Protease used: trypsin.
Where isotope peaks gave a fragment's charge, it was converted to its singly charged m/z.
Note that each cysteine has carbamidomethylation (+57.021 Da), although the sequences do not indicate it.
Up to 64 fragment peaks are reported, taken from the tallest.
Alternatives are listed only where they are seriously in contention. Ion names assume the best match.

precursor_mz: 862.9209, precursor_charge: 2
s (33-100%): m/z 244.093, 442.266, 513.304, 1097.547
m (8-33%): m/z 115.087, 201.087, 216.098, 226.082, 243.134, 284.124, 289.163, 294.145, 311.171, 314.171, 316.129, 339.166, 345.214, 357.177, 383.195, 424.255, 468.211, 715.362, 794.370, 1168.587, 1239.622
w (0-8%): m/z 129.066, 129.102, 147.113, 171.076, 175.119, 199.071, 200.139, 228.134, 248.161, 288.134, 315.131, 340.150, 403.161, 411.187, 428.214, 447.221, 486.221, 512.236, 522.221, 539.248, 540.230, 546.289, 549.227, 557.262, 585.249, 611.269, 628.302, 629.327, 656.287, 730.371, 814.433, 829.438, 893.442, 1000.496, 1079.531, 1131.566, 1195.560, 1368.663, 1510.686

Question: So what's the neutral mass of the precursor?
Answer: 1723.827 Da, from (m/z − 1.00728) × 2.

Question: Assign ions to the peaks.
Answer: 147.113 -> y1 +K; 248.161 -> y2 +T; 345.214 -> y3 +P; 442.266 -> y4 +P; 513.304 -> y5 +A; 715.362 -> y7 +SD; 814.433 -> y8 +V; 1000.496 -> y10 +GE; 1097.547 -> y11 +P; 1168.587 -> y12 +A; 1239.622 -> y13 +A; 1368.663 -> y14 +E; 244.093 -> b2 +EN; 357.177 -> b3 +I; 486.221 -> b4 +E; 557.262 -> b5 +A; 129.102 -> y1-H2O; 424.255 -> y4-H2O; 1079.531 -> y11-H2O; 226.082 -> b2-H2O; 339.166 -> b3-H2O; 340.150 -> b3-NH3; 468.211 -> b4-H2O; 539.248 -> b5-H2O; 540.230 -> b5-NH3; 611.269 -> b6-NH3; 216.098 -> a2; 200.139 -> internal NI-CO; 201.087 -> internal EA; 228.134 -> internal NI; 243.134 -> internal IE; 284.124 -> internal PGE; 314.171 -> internal IEA; 383.195 -> internal PGEV; 428.214 -> internal NIEA; 585.249 -> internal PGEVSD

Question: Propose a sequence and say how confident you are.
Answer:
1. ENIEAAPGEVSDAPPTK (0.99)